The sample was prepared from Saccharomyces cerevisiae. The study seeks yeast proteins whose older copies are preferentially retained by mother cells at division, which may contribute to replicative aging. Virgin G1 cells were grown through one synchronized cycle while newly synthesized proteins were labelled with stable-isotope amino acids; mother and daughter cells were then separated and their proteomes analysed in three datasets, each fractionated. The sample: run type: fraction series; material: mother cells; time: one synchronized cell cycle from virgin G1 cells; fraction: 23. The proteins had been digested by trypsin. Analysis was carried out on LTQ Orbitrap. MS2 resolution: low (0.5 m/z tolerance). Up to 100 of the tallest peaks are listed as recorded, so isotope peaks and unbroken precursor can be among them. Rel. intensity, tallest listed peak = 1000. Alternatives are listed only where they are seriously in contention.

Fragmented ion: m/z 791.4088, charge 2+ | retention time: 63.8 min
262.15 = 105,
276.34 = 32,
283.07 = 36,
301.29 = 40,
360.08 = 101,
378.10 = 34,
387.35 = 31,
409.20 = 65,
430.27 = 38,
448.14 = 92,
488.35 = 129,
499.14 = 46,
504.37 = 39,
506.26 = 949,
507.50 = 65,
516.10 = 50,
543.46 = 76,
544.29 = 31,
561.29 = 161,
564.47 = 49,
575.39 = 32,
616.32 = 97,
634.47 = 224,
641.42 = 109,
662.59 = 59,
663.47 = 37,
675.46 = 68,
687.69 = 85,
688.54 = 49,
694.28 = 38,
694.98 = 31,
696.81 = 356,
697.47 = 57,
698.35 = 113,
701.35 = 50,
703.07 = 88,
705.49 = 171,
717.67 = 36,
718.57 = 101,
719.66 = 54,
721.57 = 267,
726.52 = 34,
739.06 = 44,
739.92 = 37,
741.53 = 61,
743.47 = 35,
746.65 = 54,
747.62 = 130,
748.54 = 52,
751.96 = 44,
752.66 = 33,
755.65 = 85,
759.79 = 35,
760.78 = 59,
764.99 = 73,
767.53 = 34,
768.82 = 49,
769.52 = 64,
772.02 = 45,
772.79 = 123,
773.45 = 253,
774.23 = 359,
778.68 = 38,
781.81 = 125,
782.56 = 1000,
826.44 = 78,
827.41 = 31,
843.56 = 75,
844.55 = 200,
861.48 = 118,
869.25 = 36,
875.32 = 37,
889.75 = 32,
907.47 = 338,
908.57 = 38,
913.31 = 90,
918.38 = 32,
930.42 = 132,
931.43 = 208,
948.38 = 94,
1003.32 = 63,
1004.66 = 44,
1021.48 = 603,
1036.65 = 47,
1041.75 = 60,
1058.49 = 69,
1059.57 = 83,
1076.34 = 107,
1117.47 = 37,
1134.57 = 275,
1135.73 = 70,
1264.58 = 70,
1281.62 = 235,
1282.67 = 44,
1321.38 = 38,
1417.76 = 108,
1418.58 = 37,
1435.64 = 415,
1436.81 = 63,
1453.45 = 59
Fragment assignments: 262.15 -> y2, 409.20 -> y3, 506.26 -> y4, 634.47 -> y5, 721.57 -> y6, 907.47 -> y7, 1021.48 -> y8, 1134.57 -> y9, 1281.62 -> y10, 641.42 -> y10²⁺, 705.49 -> y11²⁺, 301.29 -> b3, 448.14 -> b4, 561.29 -> b5, 675.46 -> b6, 861.48 -> b7, 948.38 -> b8, 1435.64 -> b12, 718.57 -> b12²⁺, 616.32 -> y5-H2O, 1264.58 -> y10-NH3, 283.07 -> b3-H2O, 430.27 -> b4-H2O, 930.42 -> b8-H2O, 931.43 -> b8-NH3, 1058.49 -> b9-H2O, 1059.57 -> b9-NH3, 1417.76 -> b12-H2O, 782.56 -> precursor-H2O²⁺, 908.57 -> y7 iso1, 1135.73 -> y9 iso1, 1282.67 -> y10 iso1, 1436.81 -> b12 iso1
Putative peptide: ATQFLNWSKPFDK - 99%
Calculated mass: 1580.7987 Da
Error: +2.7 ppm
Bond coverage: 11 of 12
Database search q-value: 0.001
Species: Saccharomyces cerevisiae
Stretches of unproven order: A1-T2